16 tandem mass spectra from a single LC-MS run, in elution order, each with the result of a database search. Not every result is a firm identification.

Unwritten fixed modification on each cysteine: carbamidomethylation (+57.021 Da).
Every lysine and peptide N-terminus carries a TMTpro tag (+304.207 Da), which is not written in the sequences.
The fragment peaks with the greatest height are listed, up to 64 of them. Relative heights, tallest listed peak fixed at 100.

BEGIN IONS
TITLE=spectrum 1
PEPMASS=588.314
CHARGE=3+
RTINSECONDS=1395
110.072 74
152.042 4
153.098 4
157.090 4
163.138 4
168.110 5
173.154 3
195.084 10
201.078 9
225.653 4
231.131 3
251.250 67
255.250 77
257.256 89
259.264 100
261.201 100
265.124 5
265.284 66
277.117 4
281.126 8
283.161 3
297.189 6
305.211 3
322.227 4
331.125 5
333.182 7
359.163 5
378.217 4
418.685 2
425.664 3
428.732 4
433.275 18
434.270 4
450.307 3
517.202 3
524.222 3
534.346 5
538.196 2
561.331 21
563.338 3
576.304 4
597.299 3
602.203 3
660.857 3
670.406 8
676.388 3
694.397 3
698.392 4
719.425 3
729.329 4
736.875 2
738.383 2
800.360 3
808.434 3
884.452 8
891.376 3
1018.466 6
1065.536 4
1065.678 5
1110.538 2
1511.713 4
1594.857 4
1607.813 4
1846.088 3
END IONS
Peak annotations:
y3	694.397
y4	808.434
y7	1065.536
b1	433.275
b2	561.331
b3	698.392
b4++	378.217
b5	884.452
y3-H2O	676.388
b4-NH3	738.383
a3	670.406
immonium H	110.072
cleaved tag	305.211
Peptide call: QQHGEANKEN 90%
Theoretical neutral mass: 1761.9255 Da
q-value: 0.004

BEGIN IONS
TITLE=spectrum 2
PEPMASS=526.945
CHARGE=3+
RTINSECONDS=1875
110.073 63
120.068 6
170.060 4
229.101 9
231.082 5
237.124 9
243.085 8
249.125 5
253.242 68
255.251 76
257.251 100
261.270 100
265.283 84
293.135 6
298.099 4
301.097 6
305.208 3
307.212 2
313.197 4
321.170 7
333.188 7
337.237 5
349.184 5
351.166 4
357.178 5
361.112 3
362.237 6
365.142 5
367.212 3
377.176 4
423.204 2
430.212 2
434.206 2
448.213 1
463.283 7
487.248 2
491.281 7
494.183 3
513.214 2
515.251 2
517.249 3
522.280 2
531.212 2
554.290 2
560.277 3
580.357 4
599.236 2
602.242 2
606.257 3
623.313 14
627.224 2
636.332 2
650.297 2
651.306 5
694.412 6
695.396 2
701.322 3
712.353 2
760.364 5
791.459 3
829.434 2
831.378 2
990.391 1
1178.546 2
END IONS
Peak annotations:
y2	580.357
y3	694.412
y4	791.459
b1	362.237
b2	491.281
b3	651.306
b5-H2O++	434.206
a2	463.283
a3	623.313
immonium H	110.073
Peptide call: GECHPNEK 70%; something else 30%

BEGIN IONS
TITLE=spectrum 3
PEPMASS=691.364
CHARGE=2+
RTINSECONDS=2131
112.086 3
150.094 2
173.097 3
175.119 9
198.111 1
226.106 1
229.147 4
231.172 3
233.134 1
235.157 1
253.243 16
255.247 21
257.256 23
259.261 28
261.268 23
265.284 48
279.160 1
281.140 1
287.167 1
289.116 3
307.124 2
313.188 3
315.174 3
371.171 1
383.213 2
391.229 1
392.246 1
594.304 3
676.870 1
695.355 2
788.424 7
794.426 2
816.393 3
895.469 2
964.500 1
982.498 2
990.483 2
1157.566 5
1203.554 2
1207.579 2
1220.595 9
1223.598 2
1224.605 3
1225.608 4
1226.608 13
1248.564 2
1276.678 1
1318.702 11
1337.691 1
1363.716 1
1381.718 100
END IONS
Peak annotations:
y1	175.119
y7	788.424
y9	990.483
b1	392.246
b3	594.304
b4	695.355
b5	794.426
b6	895.469
b7	982.498
p	1381.718
immonium R-NH3	112.086
Peptide call: SSDTVTSPQR 90%
Theoretical neutral mass: 1380.7170 Da
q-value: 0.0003
From protein: Tyrosine-protein kinase (Src, A0A9J7GY37)
Protein positions: 69-78
Species: Cricetulus griseus

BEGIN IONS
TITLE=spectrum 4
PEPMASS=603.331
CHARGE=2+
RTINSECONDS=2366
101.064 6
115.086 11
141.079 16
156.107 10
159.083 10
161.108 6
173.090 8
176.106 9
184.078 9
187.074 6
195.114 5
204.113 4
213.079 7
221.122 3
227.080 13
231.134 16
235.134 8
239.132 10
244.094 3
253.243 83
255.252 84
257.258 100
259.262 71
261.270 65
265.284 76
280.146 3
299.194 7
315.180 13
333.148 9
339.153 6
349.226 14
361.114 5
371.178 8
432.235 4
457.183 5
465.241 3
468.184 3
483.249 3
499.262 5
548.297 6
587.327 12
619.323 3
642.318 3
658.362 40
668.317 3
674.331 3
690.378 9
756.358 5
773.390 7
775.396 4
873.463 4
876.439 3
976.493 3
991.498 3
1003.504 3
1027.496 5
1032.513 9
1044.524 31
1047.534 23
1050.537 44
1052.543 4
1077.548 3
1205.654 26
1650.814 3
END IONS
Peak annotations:
y5	587.327
y6	658.362
y7	773.390
b2	548.297
b4	690.378
y4-NH3	499.262
y7-NH3	756.358
p	1205.654
Peptide call: QDAANNLR 75%; something else 25%

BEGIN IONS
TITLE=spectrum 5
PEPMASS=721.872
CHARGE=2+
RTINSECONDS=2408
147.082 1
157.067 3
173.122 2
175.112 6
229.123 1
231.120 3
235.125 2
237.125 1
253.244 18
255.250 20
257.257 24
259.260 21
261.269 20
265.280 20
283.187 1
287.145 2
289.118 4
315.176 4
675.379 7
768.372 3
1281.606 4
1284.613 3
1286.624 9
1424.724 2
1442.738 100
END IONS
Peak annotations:
y7	675.379
b5	768.372
p	1442.738
Peptide call: SSSSDSGGSIVR 60%; something else 40%

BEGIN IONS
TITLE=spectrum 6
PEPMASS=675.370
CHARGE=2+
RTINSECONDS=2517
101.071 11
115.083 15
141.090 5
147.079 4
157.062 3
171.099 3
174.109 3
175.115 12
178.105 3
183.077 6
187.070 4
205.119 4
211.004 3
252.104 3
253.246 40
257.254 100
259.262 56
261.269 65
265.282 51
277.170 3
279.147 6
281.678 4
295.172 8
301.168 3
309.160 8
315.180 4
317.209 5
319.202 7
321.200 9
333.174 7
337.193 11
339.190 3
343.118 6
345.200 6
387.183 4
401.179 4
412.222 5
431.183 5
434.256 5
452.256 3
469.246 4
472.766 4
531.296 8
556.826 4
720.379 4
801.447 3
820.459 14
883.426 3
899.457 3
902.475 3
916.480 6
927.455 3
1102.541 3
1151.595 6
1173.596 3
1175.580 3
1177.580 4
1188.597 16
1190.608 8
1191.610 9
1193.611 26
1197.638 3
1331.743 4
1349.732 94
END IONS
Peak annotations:
y5	531.296
y9	916.480
b1	434.256
b4	720.379
y9-NH3	899.457
b5-H2O	801.447
b6-H2O	902.475
p	1349.732
immonium Q	101.071
Peptide call: EQASVTASPR 40%; something else 60%

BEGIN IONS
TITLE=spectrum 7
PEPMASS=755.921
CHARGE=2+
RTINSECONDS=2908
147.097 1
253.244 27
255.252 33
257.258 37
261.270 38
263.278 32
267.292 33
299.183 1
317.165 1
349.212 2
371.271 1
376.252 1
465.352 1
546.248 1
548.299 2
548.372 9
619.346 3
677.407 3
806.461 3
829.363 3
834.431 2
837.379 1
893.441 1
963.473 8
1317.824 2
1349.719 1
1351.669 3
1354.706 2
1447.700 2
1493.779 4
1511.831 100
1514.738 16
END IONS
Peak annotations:
y2	548.372
y3	677.407
b1	376.252
b3	548.299
b4	619.346
b6	834.431
b7	963.473
Peptide call: AGDASQEPK 75%; something else 25%

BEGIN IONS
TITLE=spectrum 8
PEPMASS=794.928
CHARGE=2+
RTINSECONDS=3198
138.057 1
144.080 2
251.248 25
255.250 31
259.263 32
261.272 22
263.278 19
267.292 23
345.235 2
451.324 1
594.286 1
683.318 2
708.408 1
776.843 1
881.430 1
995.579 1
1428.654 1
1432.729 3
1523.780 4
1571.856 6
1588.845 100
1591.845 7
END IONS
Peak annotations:
y1	451.324
y3	708.408
y6	995.579
b2	594.286
b5	881.430
p	1588.845
Peptide call: CESTVQEK 50%; something else 50%

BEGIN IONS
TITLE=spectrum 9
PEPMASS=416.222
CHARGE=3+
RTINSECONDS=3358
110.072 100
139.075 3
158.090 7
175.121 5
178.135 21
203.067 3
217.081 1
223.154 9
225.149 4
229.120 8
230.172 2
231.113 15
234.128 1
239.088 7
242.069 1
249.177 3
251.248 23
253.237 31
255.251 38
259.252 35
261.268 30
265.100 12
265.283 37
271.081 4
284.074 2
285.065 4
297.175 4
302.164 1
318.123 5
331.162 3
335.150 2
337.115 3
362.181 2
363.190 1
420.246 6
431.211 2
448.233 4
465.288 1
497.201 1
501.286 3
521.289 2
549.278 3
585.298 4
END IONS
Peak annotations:
y1	175.121
y2	335.150
y3	448.233
y4	585.298
b1	420.246
b2	549.278
y1-NH3	158.090
y2-NH3	318.123
y3-NH3	431.211
a2	521.289
immonium H	110.072
Peptide call: DELHICR 85%; something else 15%
Theoretical neutral mass: 1245.6460 Da
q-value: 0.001

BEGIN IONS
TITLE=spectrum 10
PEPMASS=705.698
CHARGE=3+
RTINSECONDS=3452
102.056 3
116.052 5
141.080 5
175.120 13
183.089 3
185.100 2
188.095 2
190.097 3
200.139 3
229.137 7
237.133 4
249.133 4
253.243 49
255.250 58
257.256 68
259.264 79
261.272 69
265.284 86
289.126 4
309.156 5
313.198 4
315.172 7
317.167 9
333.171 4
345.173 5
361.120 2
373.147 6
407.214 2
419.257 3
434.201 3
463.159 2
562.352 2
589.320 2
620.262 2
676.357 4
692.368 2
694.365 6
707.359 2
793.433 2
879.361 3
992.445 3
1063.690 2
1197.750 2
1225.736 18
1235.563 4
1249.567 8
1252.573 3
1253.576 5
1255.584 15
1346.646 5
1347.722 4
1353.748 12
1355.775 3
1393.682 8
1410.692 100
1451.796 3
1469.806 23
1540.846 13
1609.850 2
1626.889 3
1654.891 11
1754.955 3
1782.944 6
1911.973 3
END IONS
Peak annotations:
b2	419.257
b5	694.365
b6	793.433
b7	1225.736
b9	1469.806
b10	1540.846
b11	1654.891
b12	1782.944
b13	1911.973
b4-H2O	589.320
b5-H2O	676.357
b9-H2O	1451.796
a7	1197.750
a11	1626.889
a12	1754.955
immonium E	102.056
Peptide call: GGSTSVKEDANQEAN 90%
Theoretical neutral mass: 2114.0737 Da
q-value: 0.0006

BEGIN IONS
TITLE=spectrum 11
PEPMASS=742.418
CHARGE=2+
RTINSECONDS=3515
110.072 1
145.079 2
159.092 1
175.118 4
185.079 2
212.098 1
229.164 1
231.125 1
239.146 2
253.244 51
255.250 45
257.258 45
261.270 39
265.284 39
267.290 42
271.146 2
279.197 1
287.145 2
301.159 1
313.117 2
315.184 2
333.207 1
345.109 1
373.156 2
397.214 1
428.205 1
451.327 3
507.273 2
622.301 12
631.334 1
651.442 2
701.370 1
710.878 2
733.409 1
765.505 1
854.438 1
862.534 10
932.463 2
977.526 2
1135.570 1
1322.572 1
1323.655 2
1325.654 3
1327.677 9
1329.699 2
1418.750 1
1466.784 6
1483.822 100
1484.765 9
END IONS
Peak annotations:
y1	451.327
y3	651.442
y5	862.534
b2	507.273
b3	622.301
b6	932.463
p-H2O++	733.409
p	1483.822
Peptide call: SDDPNVTK 50%; something else 50%

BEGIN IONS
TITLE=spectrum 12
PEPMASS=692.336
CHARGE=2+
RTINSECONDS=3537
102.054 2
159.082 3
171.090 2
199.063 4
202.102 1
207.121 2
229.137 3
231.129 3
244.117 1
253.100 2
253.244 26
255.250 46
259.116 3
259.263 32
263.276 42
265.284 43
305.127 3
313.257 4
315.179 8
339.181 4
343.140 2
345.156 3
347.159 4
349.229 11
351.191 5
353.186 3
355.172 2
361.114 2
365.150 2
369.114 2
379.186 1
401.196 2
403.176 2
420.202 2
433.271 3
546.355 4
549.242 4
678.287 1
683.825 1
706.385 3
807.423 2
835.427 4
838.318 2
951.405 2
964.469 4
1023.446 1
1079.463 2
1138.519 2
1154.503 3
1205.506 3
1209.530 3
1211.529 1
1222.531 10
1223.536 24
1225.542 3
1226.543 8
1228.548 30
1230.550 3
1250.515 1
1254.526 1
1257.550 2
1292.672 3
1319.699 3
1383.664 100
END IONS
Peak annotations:
y3	420.202
y4	549.242
y5	678.287
y6	838.318
y7	951.405
b2	433.271
b3	546.355
b4	706.385
b5	835.427
b6	964.469
y3-NH3	403.176
p-NH3++	683.825
p	1383.664
immonium E	102.054
Peptide call: GALCEENMR 80%; something else 20%

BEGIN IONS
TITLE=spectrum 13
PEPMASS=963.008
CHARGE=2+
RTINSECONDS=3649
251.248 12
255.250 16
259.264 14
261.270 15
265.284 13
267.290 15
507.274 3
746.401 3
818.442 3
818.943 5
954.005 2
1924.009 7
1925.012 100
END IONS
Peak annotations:
b2	507.274
b5	746.401
b11++	818.442
p-H2O++	954.005
p	1925.012
Peptide call: SDPAAPASDSKPSS 60%; something else 40%

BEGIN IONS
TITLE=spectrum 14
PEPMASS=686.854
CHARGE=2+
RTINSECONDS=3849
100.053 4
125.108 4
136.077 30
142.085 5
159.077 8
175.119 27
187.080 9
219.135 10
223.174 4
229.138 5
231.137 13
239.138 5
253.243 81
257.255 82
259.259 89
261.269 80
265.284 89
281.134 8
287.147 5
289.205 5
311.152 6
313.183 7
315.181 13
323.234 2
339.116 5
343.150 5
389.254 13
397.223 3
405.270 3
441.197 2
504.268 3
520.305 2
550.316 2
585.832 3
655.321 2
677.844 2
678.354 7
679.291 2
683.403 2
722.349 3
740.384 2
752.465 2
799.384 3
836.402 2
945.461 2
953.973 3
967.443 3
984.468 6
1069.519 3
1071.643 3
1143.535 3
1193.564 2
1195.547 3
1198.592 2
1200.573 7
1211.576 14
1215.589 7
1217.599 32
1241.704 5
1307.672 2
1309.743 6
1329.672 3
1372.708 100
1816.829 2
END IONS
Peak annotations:
y1	175.119
y3	389.254
y4	504.268
y8	967.443
b2	520.305
b4	740.384
b6	984.468
b8	1198.592
p-H2O++	677.844
p-NH3++	678.354
p	1372.708
immonium Y	136.077
Peptide call: TNYGEDLTR 75%; something else 25%

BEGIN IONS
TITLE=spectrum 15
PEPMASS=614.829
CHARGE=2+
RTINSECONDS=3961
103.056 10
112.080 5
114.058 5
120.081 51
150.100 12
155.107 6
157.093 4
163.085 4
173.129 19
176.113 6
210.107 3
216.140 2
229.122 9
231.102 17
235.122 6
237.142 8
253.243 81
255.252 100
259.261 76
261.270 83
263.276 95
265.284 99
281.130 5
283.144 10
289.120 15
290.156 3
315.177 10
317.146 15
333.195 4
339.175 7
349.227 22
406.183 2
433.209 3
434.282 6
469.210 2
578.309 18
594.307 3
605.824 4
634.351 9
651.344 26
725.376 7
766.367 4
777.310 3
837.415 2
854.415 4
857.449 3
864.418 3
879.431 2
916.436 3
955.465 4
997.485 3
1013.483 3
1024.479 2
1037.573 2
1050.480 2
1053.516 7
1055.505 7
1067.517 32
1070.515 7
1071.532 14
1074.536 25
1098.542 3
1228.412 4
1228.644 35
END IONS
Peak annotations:
y5	651.344
y6	766.367
y7	837.415
b3	578.309
b4	725.376
b5	854.415
b6	955.465
p-H2O++	605.824
p	1228.644
immonium F	120.081
Peptide call: SADFETVR 90%
Theoretical neutral mass: 1227.6420 Da
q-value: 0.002

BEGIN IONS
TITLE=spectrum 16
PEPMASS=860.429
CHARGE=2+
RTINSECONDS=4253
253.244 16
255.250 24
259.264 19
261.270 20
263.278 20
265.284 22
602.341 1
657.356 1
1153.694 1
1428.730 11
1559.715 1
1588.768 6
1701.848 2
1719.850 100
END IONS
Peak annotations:
b6++	657.356
b7	1428.730
b8	1588.768
p	1719.850
Peptide call: KEAESCDCL 85%; something else 15%
Theoretical neutral mass: 1718.8465 Da
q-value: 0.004

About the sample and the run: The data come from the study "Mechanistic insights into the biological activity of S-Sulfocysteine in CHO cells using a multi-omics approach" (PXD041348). Sample species: Cricetulus griseus. The protease used was trypsin. Measured on timsTOF Pro.